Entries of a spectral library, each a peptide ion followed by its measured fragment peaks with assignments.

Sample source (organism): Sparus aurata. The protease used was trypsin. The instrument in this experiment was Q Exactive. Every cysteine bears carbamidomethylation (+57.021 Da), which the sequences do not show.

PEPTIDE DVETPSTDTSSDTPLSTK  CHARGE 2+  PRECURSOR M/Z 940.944
130.085	10	y1-NH3
138.054	12	?
144.336	10	?
147.112	11	y1
157.096	7	internal PS-CO
167.080	7	internal PS-H2O
171.111	6	internal TP-CO
175.118	8	?
185.091	19	internal PS
187.098	7	?
187.106	100	a2
196.457	14	?
199.106	8	internal TP
203.101	9	internal ET-CO
213.085	26	internal ET-H2O
215.101	77	b2
231.096	21	internal ET
248.158	13	y2
268.128	7	internal TPS-H2O
282.897	11	?
286.138	7	internal TPS
314.132	6	internal DTP
335.190	23	y3
340.147	8	?
344.143	61	b3
351.164	6	?
358.159	13	?
383.155	6	?
401.164	23	internal PSTD
427.181	11	b4-H2O
442.025	9	?
445.190	25	b4
448.276	6	y4
484.202	8	?
502.211	9	internal PSTDT
545.325	58	y5
562.294	9	?
563.297	9	?
646.373	23	y6
710.332	8	?
718.836	66	y14²⁺
761.399	11	y7
769.361	15	y15²⁺
785.813	6	?
785.873	7	?
824.871	6	y16-H2O²⁺
831.858	6	?
848.432	13	y8
867.103	6	?
892.353	9	?
935.462	32	y9
959.142	7	?
1036.508	22	y10
1151.537	24	y11
1252.584	17	y12
1318.504	9	?
1339.618	17	y13
1418.654	17	y14-H2O
1420.645	7	?
1436.664	93	y14
1529.599	6	?
1667.734	7	?
1768.016	7	?
1768.224	9	?
How sure: probable

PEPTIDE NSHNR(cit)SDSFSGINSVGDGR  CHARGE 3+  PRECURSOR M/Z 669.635
143.117	14	internal GI-CO
147.112	10	?
157.133	14	?
171.112	6	internal GI
175.118	8	y1
183.112	10	?
187.143	5	?
202.081	9	b2
207.111	8	?
215.101	12	?
228.133	19	internal IN
230.076	9	internal GDG
232.139	56	y2
235.117	11	?
301.112	6	?
335.191	15	?
339.140	6	b3
343.159	10	?
347.100	8	?
347.165	5	y3
404.187	38	y4
412.180	5	?
441.670	6	b8-NH3²⁺
453.181	6	b4
472.249	7	?
503.255	24	y5
551.290	11	?
556.288	5	?
567.262	7	?
569.301	100	?
571.281	6	?
578.247	16	?
590.286	38	y6
639.305	6	?
648.298	7	?
649.301	8	?
682.385	10	?
686.321	6	y7-H2O
687.301	16	y7-NH3
704.328	95	y7
708.341	6	?
769.416	35	?
795.298	6	b7-NH3
812.322	7	b7
817.412	10	y8
857.413	6	y9-NH3
864.319	6	?
874.433	30	y9
880.376	7	?
881.339	10	b8-H2O
882.499	10	?
894.406	11	y17-H2O²⁺
899.355	11	b8
939.521	13	?
961.465	28	y10
995.452	15	?
996.543	27	?
1108.488	6	?
1111.568	40	?
1147.469	8	?
1155.483	15	?
1172.466	6	b11-H2O
1173.456	9	b11-NH3
1190.476	12	b11
How sure: probable

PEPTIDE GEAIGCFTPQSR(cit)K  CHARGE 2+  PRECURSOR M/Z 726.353
107.981	18	?
120.080	15	immonium F
128.251	18	?
140.539	18	?
157.133	23	?
160.811	15	?
185.666	18	?
187.071	70	b2
194.708	15	?
244.779	18	?
258.108	100	b3
282.867	20	?
344.844	19	?
427.230	26	?
441.984	29	?
575.563	17	?
616.336	46	y5
684.181	19	?
717.383	19	y6
864.460	21	y7
918.462	18	?
1081.499	43	y9
1431.743	21	?
How sure: probable
Lower-ranked matches: GEAIGCFTPQ(deam)SRK (outside chance)